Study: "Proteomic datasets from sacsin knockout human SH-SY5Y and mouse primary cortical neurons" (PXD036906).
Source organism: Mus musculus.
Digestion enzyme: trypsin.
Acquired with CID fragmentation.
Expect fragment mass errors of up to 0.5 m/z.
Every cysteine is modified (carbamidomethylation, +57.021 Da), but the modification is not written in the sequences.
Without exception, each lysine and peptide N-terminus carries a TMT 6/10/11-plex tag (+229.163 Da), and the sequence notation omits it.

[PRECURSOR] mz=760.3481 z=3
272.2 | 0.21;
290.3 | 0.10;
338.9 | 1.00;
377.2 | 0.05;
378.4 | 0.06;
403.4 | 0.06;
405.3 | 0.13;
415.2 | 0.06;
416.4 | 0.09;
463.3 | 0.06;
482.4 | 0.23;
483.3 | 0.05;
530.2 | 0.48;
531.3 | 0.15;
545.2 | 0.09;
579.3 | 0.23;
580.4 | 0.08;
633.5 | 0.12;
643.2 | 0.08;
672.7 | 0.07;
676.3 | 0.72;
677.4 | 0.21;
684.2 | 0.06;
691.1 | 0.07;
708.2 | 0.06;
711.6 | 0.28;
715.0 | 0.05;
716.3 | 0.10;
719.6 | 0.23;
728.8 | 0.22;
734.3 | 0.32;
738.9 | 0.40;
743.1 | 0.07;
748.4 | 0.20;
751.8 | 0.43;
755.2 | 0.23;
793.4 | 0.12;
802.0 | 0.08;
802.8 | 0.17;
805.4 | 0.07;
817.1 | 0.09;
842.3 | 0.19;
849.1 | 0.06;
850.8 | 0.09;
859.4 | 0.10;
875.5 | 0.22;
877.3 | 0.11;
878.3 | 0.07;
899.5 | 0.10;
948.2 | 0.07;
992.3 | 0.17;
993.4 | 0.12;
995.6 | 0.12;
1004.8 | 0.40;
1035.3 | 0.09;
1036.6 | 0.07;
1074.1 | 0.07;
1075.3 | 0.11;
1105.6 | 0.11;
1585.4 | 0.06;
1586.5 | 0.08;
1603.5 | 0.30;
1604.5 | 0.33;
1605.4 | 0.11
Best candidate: GDQPGASGDN(deam)DDDEPPPLPR [0.85]
Calculated monoisotopic mass: 2278.0189 Da; Precursor error: +1.6 ppm; Intensity explained: 61%; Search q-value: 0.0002; Taxon: Mus musculus; Precursor neutral mass: 2278.022 Da; Order not shown by the fragments: G1-Q3, P4-G5, N10-D11, P17-L18, P19-R20
Annotation: 338.9 is y6++, 676.3 is y6, 530.2 is b3, 1004.8 is b18++, 1604.5 is b14 M+1, 1603.5 is b14, 755.2 is b6, 482.4 is y4, 579.3 is y5, 719.6 is y13++, 875.5 is y17++, 728.8 is b13-H2O++, 677.4 is y6 M+1, 272.2 is y2, 842.3 is b7, 531.3 is b3 M+1, 995.6 is b18-H2O++, 793.4 is b14-H2O++, 633.5 is y11++, 290.3 is y5++, 899.5 is b8 or b16++, 1035.3 is y9, 850.8 is b15++, 580.4 is y5 M+1, 1586.5 is b14-NH3, 691.1 is y12++, 805.4 is y7, 403.4 is y7++, 684.2 is b5, 483.3 is y4 M+1